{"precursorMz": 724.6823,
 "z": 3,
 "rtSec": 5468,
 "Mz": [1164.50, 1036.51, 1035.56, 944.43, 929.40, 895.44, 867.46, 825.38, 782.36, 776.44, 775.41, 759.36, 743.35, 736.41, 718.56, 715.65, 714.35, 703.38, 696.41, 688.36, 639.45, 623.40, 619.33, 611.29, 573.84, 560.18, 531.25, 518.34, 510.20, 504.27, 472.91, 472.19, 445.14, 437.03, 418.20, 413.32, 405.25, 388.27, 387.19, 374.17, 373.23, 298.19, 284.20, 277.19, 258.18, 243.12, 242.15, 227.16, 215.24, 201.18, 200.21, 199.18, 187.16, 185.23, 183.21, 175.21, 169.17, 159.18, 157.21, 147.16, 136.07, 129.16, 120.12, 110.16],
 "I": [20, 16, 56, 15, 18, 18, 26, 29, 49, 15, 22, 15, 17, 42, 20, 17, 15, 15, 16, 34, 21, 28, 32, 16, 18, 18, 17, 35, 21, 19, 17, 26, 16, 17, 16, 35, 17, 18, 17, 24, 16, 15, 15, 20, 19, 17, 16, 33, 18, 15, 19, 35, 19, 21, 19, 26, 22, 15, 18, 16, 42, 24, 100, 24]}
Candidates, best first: {"PEM[+15.9949]ADATYIEPIHWEVVR": "90%", "ALSHTLLMFDNFYDVEEK": "5%"}
The fragments do not clearly separate these candidates.
Theoretical neutral mass: 2171.0357 Da; Intensity explained: 37%; Cleavages seen: 11 of 17; Precursor neutral mass: 2171.025 Da; Cleavage: one end was not made by the enzyme; Order not shown by the fragments: P1-E2, A6-Y8, P11-I12, W14-E15
Peak annotations under the best match:
* 1035.56 = y_8+
* 136.07 = immonium Y
* 199.18 = a_2+
* 413.32 = y_6++
* 518.34 = y_8++
* 688.36 = y_5+
* 227.16 = b_2+
* 825.38 = y_6+
* 175.21 = y_1+
* 374.17 = b_3+
* 110.16 = immonium H
* 639.45 = y_10++
* 1164.50 = y_9+
* 187.16 = y_3++
* 895.44 = b_8+
* 560.18 = b_5+
* 1036.51 = y_8+ isotope
* 373.23 = y_3+
* 445.14 = b_4+
* 159.18 = immonium W
* 714.35 = b_7-H2O+

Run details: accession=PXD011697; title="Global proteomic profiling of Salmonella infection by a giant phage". The sample analysed here came from Salmonella phage SPN3US. The sample: material: cells; medium: M9CA medium with glucose. Cleaved with trypsin. Which instrument? Orbitrap Fusion Lumos. The fragment scans are low resolution (about ±0.5 m/z).